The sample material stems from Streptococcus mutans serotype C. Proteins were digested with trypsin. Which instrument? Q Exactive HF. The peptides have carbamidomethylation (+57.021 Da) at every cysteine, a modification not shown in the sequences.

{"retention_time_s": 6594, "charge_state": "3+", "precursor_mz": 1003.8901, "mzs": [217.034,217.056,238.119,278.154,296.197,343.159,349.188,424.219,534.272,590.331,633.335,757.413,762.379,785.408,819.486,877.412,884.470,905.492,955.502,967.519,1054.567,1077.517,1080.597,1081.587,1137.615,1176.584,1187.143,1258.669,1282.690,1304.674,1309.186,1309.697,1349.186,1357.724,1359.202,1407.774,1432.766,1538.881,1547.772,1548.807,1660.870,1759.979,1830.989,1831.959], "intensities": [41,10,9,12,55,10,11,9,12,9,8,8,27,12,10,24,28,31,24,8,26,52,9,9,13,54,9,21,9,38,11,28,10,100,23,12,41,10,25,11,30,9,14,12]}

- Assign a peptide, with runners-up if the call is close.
  VPVPTGSVTELVAVLDKKVTVDEVNAAMK
Estimated confidence: 0.99

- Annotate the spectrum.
  y2 at 278.154, y3 at 349.188, y5 at 534.272, y6 at 633.335, y7 at 762.379, y8 at 877.412, y10 at 1077.517, y11 at 1176.584, y12 at 1304.674, y13 at 1432.766, y14 at 1547.772, y15 at 1660.870, y16 at 1759.979, y17 at 1830.989, y24++ at 1258.669, y25++ at 1309.186, y26++ at 1357.724, y26+++ at 905.492, b3 at 296.197, b10 at 967.519, b11 at 1080.597, internal-EVN at 343.159, y25++ M+1 at 1309.697